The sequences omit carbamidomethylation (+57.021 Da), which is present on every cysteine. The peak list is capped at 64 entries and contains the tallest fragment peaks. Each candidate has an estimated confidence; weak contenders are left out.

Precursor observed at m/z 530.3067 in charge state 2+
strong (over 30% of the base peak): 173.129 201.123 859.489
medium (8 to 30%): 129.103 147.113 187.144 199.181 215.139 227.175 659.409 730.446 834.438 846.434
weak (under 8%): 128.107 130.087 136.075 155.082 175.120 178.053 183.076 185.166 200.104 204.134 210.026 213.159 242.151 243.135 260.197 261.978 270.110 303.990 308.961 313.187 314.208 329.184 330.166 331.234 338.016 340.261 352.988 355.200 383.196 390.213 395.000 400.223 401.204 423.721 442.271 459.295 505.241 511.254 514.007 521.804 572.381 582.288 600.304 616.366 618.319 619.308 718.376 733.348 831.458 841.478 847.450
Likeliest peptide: SIEASLQAIK
Confidence: almost certain, 99%
Other possibilities: -
PTMs: none
Chemical formula: C46H82N12O16
Calculated mass: 1058.5972 Da
Mass error: +1.6 ppm
Matched intensity: 59%
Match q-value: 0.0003
Protein's organism: Dictyostelium discoideum
Order not fixed by the main ion series: S1-I2
Peak labels: 173.129 a2; 859.489 y8; 201.123 b2; 730.446 y7; 147.113 y1; 129.103 y1-H2O; 215.139 internal IE-CO; 659.409 y6; 330.166 b3; 130.087 y1-NH3; 331.234 y3; 260.197 y2; 459.295 y4; 841.478 y8-H2O; 313.187 internal LQA; 401.204 b4; 572.381 y5; 329.184 internal SLQ; 383.196 b4-H2O; 242.151 internal LQ; 442.271 y4-NH3; 200.104 internal QA; 314.208 y3-NH3; 243.135 internal IE

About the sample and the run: The sample was prepared from Dictyostelium discoideum. O-fucosylated proteins of Dictyostelium discoideum slugs were captured by immunoprecipitation with anti-O-Ser-fucose antibodies. Wild-type AX3 was compared with a spy knockout lacking the O-fucosyltransferase, using three biological replicates with three technical replicates each. Anti-FOS antibody bead immunoprecipitation from CHAPS lysate, elution with methylfucoside in urea, reduction, alkylation, LysC/trypsin digestion, C18 cleanup; nanoLC 75 min gradient, Q Exactive Plus, stepped HCD, top 20. The sample: strain: AX3; genotype: wild type; treatment: immunoprecipitation with anti-O-Ser-fucose antibody; extract: anti-FOS immunoprecipitate. Proteins were cut into peptides with trypsin. MS/MS on Q Exactive Plus, fragmentation by HCD.